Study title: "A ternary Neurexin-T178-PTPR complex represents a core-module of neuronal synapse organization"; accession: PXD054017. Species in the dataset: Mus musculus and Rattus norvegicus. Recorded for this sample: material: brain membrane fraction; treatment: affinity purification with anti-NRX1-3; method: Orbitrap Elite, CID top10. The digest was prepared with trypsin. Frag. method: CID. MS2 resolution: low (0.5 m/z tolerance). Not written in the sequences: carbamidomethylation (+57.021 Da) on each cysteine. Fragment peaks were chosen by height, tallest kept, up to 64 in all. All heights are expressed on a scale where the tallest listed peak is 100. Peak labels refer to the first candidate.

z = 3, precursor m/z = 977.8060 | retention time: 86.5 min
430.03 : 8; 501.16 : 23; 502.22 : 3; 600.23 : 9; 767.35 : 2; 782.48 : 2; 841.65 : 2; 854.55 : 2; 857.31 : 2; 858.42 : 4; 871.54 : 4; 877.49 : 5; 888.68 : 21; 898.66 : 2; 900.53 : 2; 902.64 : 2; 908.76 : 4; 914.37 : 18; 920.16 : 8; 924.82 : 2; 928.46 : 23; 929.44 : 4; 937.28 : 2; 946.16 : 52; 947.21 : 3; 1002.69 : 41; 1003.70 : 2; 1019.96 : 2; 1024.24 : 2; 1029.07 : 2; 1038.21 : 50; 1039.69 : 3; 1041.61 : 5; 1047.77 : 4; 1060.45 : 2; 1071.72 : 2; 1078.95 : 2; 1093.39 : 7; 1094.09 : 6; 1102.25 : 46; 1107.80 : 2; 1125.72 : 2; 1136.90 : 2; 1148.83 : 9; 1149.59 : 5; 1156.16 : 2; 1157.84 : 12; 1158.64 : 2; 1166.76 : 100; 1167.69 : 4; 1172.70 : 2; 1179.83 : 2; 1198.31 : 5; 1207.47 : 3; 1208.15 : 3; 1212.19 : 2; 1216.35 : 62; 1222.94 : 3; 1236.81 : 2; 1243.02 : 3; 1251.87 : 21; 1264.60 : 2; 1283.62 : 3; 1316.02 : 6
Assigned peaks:
1166.76 → y20²⁺
1216.35 → y21²⁺
946.16 → y16²⁺
1038.21 → y18²⁺
1102.25 → y19²⁺
1002.69 → y17²⁺
501.16 → b4
928.46 → b8
1251.87 → y22²⁺
888.68 → y15²⁺
1157.84 → y20-H2O²⁺ or y20-NH3²⁺
600.23 → b5
920.16 → y24³⁺
430.03 → b3
1041.61 → b9
929.44 → b8 iso1
502.22 → b4 iso1
857.31 → b7
Shortlist:
- [Acetyl]-MQQAVEQALDCAEYIVESAQQRPPK [fairly high, 90%]
Modifications: acetylation on the N-terminus; Calculated mass: 2930.3902 Da; Error: +2.0 ppm; Cleavages seen: 9 of 24; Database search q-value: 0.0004; Measured neutral mass: 2930.396 Da; Residues the ladder does not order: C11-K25